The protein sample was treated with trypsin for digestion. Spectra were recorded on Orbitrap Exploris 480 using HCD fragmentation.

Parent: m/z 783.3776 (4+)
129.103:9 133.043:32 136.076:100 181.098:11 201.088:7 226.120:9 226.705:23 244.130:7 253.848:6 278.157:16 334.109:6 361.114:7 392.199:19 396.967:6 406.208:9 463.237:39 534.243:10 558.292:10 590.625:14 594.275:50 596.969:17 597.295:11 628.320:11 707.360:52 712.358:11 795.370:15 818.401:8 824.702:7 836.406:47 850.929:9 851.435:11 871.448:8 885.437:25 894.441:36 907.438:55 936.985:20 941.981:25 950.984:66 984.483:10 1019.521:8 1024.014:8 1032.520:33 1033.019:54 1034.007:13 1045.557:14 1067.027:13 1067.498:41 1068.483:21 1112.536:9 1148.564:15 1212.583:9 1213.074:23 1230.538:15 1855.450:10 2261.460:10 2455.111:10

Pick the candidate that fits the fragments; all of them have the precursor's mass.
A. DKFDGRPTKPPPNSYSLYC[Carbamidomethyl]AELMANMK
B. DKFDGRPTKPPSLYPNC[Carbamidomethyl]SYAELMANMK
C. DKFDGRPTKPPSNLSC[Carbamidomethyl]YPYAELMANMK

Answer: A
Matched b and y ions per candidate: 17 for A, 11 for B and 11 for C.

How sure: almost certain, 99%
Ions assigned:
ion	m/z
y(2)	278.157
y(3)	392.199
y(4)	463.237
y(5)	594.275
y(6)	707.360
y(7)	836.406
y(8)	907.438
y(9)²⁺	534.243
y(10)	1230.538
b(2)	244.130
b(9)	1045.557
b(15)²⁺	850.929
b(16)²⁺	894.441
b(17)²⁺	950.984
b(18)²⁺	1032.520
b(19)²⁺	1112.536
b(21)²⁺	1212.583
y(1)-H2O	129.103
y(7)-H2O	818.401
b(2)-H2O	226.120
b(16)-H2O²⁺	885.437
b(17)-H2O²⁺	941.981
b(18)-NH3²⁺	1024.014
int(AE)	201.088
int(PPPN)	406.208
immonium C(cam)	133.043
immonium Y	136.076
b(15)²⁺ isotope	851.435
b(18)²⁺ isotope	1033.019
b(21)²⁺ isotope	1213.074